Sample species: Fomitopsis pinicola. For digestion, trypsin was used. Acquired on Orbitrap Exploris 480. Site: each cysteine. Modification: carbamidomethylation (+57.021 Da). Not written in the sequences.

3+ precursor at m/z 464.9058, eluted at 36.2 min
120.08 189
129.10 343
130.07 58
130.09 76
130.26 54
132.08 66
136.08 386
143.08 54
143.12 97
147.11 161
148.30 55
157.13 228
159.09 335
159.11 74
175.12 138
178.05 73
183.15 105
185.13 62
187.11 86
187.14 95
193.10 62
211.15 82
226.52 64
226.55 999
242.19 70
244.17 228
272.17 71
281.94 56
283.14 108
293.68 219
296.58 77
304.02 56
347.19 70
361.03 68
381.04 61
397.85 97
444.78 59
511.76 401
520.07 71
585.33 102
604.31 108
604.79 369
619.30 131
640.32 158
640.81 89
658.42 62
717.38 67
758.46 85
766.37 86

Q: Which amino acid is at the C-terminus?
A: Residue: arginine (R).

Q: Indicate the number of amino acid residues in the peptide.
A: 12 amino acid residues.

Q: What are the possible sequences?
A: LAWGYTDASRPR
Estimated probability: 99%

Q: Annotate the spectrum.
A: immonium Y at 136.08, a2 at 157.13, immonium W at 159.09, y1 at 175.12, b2 at 185.13, y2 at 272.17, y5 2+ at 293.68, y9 2+ at 511.76, y10 2+ at 604.79, y11 2+ at 640.32

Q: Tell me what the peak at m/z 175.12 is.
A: mz=175.12; ion=y1; description=the last residue (R), charge 1+